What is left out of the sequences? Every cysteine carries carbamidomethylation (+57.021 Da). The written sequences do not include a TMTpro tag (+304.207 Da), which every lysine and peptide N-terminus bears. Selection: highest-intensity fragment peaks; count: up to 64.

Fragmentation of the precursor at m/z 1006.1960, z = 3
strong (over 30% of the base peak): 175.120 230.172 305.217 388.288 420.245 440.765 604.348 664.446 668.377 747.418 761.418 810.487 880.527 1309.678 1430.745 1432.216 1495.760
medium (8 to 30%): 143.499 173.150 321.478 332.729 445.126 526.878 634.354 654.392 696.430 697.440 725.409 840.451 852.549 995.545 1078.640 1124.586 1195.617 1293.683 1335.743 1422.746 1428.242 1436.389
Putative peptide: DKPEEQWWNAEDSEGKR
Reliability: confident
Calculated monoisotopic mass: 3015.5508 Da; Intensity explained: 58%; Cleavages seen: 13 of 16; Source protein: Adapter molecule crk (Crk, Q64010); Residues: 163-179
Peak identities:
- 880.527: y5
- 668.377: b6++
- 664.446: y3
- 420.245: b1
- 175.120: y1
- 440.765: y5++
- 1495.760: y10
- 761.418: b7++
- 305.217: whole tag
- 1309.678: y9
- 604.348: b5++
- 995.545: y6
- 332.729: y3++
- 1335.743: b6
- 852.549: b2
- 1124.586: y7
- 1078.640: b4
- 1195.617: y8

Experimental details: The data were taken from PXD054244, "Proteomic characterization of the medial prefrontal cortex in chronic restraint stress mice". Material from Mus musculus was analysed. Conditions of this sample: material: medial prefrontal cortex. Digestion: trypsin. What were the spectra measured on? Orbitrap Fusion Lumos.